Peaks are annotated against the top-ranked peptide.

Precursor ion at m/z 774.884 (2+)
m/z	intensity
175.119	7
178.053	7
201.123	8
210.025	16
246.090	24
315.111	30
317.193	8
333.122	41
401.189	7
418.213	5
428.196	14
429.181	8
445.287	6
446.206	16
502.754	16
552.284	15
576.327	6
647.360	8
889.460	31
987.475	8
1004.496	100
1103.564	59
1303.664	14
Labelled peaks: 175.12 [y1], 317.19 [y3], 445.29 [y4], 576.33 [y5], 647.36 [y6], 889.46 [y8], 1004.50 [y9], 502.75 [y9²⁺], 1103.56 [y10], 552.28 [y10²⁺], 1303.66 [y12], 246.09 [b2], 333.12 [b3], 446.21 [b4], 987.48 [y9-NH3], 315.11 [b3-H2O], 428.20 [b4-H2O], 429.18 [b4-NH3], 418.21 [a4], 201.12 [int. SL]
Best hit: MNSLVN[Deamidated]NQAMKAAR [95%]
Mods: deamidation on N6
Intensity explained: 93%
Bond coverage: 10 of 13
Order not fixed by the main ion series: M1-N2, N7-Q8

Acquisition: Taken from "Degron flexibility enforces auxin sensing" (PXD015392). Organism: Arabidopsis thaliana. The proteins had been digested by trypsin. Instrument of acquisition: Q Exactive Plus.